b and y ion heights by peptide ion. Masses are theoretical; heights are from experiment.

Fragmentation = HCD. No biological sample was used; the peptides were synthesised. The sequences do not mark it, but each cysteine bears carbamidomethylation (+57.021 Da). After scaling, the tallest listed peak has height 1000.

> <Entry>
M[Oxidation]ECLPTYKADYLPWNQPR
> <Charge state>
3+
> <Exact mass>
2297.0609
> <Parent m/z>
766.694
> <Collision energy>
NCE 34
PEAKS
(797.41 1000) "y6"
(437.12 290) "b3"
(277.09 170) "b2"
(700.35 160) "y5"
(399.21 140) "y6++"
(514.27 140) "y4"
(1259.62 140) "y10"
(1073.55 120) "y8"
(910.49 110) "y7"
(272.17 90) "y2"
(1188.58 90) "y9"
(550.20 50) "b4"
(874.94 50) "y14++"
(400.23 40) "y3"
(1387.71 40) "y11"
(175.12 30) "y1"
(613.27 20) "b10++"
(694.36 20) "y11++"
(1225.52 20) "b10"
(1550.78 20) "y12"
(775.89 10) "y12++"
(1651.82 10) "y13"

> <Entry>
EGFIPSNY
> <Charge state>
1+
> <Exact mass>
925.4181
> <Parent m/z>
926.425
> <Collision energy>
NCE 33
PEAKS
(480.21 1000) "y4"
(334.14 360) "b3"
(296.12 270) "y2"
(383.16 130) "y3"
(187.07 110) "b2"
(593.29 40) "y5"

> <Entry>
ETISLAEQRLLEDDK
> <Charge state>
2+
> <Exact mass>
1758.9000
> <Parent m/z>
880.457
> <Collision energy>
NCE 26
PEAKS
(262.14 1000) "y2"
(377.17 439) "y3"
(506.21 333) "y4"
(1216.62 303) "y10"
(147.11 273) "y1"
(1498.77 258) "b13"
(708.87 227) "y12++"
(765.41 212) "y13++"
(1016.54 182) "y8"
(1254.71 182) "b11"
(1383.75 167) "b12"
(815.94 151) "y14++"
(1145.58 151) "y9"
(231.10 121) "b2"
(431.21 121) "b4"
(619.29 121) "y5"
(1416.73 121) "y12"
(732.38 91) "y6"
(888.48 76) "y7"
(1141.62 76) "b10"
(1329.70 76) "y11"
(1613.80 76) "b14"
(665.35 61) "y11++"
(1028.54 61) "b9"
(344.18 45) "b3"
(807.40 45) "b14++"
(615.33 30) "b6"
(744.38 30) "b7"
(608.81 15) "y10++"

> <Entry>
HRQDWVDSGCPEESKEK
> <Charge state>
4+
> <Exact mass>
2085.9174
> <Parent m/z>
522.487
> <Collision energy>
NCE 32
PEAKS
(846.42 1000) "y7"
(541.24 940) "b9++"
(423.71 870) "y7++"
(469.22 720) "b7++"
(532.24 610) "y9++"
(620.33 560) "y5"
(621.26 540) "b10++"
(269.13 470) "b4++"
(512.73 400) "b8++"
(491.28 340) "y4"
(503.73 340) "y8++"
(575.76 340) "y10++"
(362.17 320) "b5++"
(537.25 320) "b4"
(411.70 260) "b6++"
(749.37 250) "y6"
(723.33 200) "b5"
(633.27 180) "y11++"
(822.40 170) "b6"
(147.11 140) "y1"
(1081.48 130) "b9"
(937.43 120) "b7"
(276.16 100) "y2"
(355.16 70) "y9+++"
(404.25 70) "y3"
(734.31 70) "b12++"
(294.17 50) "b2"
(422.23 40) "b3"
(1063.47 40) "y9"
(361.17 30) "b9+++"
(682.80 30) "y12++"
(775.84 30) "y13++"
(1150.50 30) "y10"
(1265.53 30) "y11"
(246.14 20) "y4++"
(336.16 20) "y8+++"
(842.34 20) "b14++"
(1006.45 20) "y8"

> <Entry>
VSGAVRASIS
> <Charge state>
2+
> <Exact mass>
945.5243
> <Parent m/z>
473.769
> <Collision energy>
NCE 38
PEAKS
(847.46 1000) "y9"
(760.43 820) "y8"
(187.11 230) "b2"
(632.37 150) "y6"
(728.40 140) "b8"
(106.05 120) "y1"
(703.41 90) "y7"
(533.30 70) "y5"
(315.17 60) "b4"
(219.13 30) "y2"
(244.13 30) "b3"
(570.34 30) "b6"
(306.17 20) "y3"
(841.49 20) "b9"
(641.37 10) "b7"

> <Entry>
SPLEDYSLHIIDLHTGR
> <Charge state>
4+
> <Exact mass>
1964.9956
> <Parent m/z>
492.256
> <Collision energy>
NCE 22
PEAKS
(292.17 1000) "y5++"
(594.64 760) "y15+++"
(692.34 540) "b12++"
(556.95 400) "y14+++"
(513.94 260) "y13+++"
(185.09 220) "b2"
(475.59 220) "y12+++"
(770.40 140) "y13++"
(333.19 120) "y3"
(531.30 120) "y9++"
(462.77 110) "y8++"
(354.53 90) "y9+++"
(521.75 90) "b9++"
(627.00 90) "y16+++"
(298.18 80) "b3"
(545.28 80) "b14+++"
(235.63 70) "y4++"
(542.25 70) "b5"
(427.22 60) "b4"
(406.22 50) "y7++"
(470.25 50) "y4"
(631.35 50) "y11++"
(834.92 50) "y14++"
(578.29 40) "b10++"
(712.89 40) "y12++"
(421.24 20) "y11+++"
(587.84 20) "y10++"
(698.36 20) "y6"
(811.44 20) "y7"
(232.14 10) "y2"
(349.68 10) "y6++"
(392.23 10) "y10+++"
(583.33 10) "y5"
(792.34 10) "b7"
(905.43 10) "b8"

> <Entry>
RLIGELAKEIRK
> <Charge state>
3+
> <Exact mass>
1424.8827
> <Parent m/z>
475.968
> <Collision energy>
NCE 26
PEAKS
(569.34 1000) "b5"
(545.34 880) "y4"
(753.46 630) "b7"
(429.28 600) "y7++"
(682.42 560) "b6"
(673.44 500) "y5"
(337.22 360) "y5++"
(372.74 320) "y6++"
(416.30 310) "y3"
(505.80 290) "b9++"
(744.47 280) "y6"
(440.30 90) "b4"
(640.40 90) "b11++"
(635.40 70) "y11++"
(383.28 60) "b3"
(273.17 50) "y4++"
(578.86 40) "y10++"
(147.11 30) "y1"
(303.21 30) "y2"
(522.31 30) "y9++"
(881.56 30) "b8"
(285.17 20) "b5++"
(341.72 20) "b6++"
(377.23 20) "b7++"
(441.28 20) "b8++"
(562.35 20) "b10++"

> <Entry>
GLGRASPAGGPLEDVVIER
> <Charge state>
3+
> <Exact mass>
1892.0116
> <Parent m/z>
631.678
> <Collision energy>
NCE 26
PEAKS
(824.44 1000) "b10"
(535.30 820) "y9++"
(859.45 770) "y7"
(730.41 710) "y6"
(516.31 450) "y4"
(461.25 440) "b11++"
(412.72 290) "b10++"
(710.39 270) "b8"
(767.42 250) "b9"
(417.25 240) "y3"
(517.79 230) "b12++"
(615.38 230) "y5"
(639.83 210) "b14++"
(582.31 200) "b13++"
(972.54 190) "y8"
(1069.59 170) "y9"
(542.30 150) "b6"
(689.36 150) "b15++"
(563.81 140) "y10++"
(304.16 100) "y2"
(676.36 100) "y13++"
(175.12 90) "y1"
(1034.57 70) "b12"
(861.96 50) "y17++"
(1183.63 50) "y11"
(171.11 40) "b2"
(355.70 40) "b8++"
(384.21 40) "b9++"
(592.32 40) "y11++"
(738.89 40) "b16++"
(320.18 30) "b7++"
(1126.61 20) "y10"
(1278.64 20) "b14"

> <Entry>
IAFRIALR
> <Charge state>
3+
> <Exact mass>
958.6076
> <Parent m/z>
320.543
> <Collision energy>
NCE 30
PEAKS
(423.77 1000) "y7++"
(388.25 280) "y6++"
(175.12 220) "y1"
(472.32 160) "y4"
(672.42 70) "b6"
(288.20 60) "y2"
(359.24 60) "y3"
(488.30 40) "b4"
(185.13 30) "b2"

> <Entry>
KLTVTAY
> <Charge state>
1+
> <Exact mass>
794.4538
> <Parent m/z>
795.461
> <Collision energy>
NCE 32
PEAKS
(442.30 1000) "b4"
(343.23 730) "b3"
(614.39 680) "b6"
(543.35 590) "b5"
(242.19 500) "b2"
(182.08 290) "y1"
(253.12 190) "y2"
(554.28 90) "y5"

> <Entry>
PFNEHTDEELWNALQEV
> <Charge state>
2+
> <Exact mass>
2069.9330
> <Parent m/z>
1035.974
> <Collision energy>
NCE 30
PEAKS
(792.34 1000) "b13++"
(1212.52 960) "b10"
(756.82 720) "b12++"
(1099.43 580) "b9"
(375.19 410) "y3"
(699.80 350) "b11++"
(118.09 300) "y1"
(1398.60 280) "b11"
(606.76 260) "b10++"
(625.27 240) "b5"
(970.39 230) "b8"
(1583.68 230) "b13"
(550.22 210) "b9++"
(841.35 180) "b7"
(1512.64 180) "b12"
(726.32 160) "b6"
(359.17 130) "b3"
(1696.76 120) "b14"
(245.13 80) "b2"
(247.13 80) "y2"
(488.27 80) "y4"
(848.88 80) "b14++"
(977.43 60) "b16++"
(913.91 40) "y15++"
(559.31 30) "y5"

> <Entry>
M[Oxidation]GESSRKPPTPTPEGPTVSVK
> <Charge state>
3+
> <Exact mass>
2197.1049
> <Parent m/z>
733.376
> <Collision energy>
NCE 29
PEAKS
(913.50 1000) "y9"
(1111.60 575) "y11"
(147.11 394) "y1"
(544.26 394) "b10++"
(643.31 330) "b12++"
(457.25 319) "y9++"
(687.40 277) "y7"
(703.88 255) "y14++"
(756.36 223) "b14++"
(792.37 223) "b7"
(883.92 223) "b17++"
(976.97 223) "b19++"
(556.30 202) "y11++"
(784.87 181) "b15++"
(1087.52 181) "b10"
(1026.51 170) "b20++"
(592.79 149) "b11++"
(333.21 138) "y3"
(205.06 128) "b2"
(334.11 128) "b3"
(246.18 117) "y2"
(445.21 85) "b8++"
(1212.65 74) "y12"

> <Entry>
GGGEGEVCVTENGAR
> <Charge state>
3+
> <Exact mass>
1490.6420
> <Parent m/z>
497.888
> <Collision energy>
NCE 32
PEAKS
(596.27 1000) "y11++"
(746.38 450) "y7"
(503.24 390) "y9++"
(689.31 250) "y13++"
(115.05 210) "b2"
(453.71 170) "y8++"
(172.07 130) "b3"
(660.80 130) "y12++"
(906.41 110) "y8"
(301.11 90) "b4"
(567.76 90) "y10++"
(373.69 80) "y7++"
(1005.48 70) "y9"
(175.12 20) "y1"
(487.18 20) "b6"
(717.82 10) "y14++"

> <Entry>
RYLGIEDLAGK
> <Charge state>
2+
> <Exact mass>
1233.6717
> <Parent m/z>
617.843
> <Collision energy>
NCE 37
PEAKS
(847.43 1000) "b7"
(204.13 720) "y2"
(275.17 330) "y3"
(147.11 250) "y1"
(603.36 170) "b5"
(960.51 160) "b8"
(388.26 130) "y4"
(490.28 110) "b4"
(732.40 110) "b6"
(1031.55 100) "b9"
(1088.57 70) "b10"
(433.26 50) "b3"
(320.17 30) "b2"
(503.28 30) "y5"
(366.71 20) "b6++"
(424.22 20) "b7++"
(632.33 10) "y6"
(802.43 10) "y8"
(915.51 10) "y9"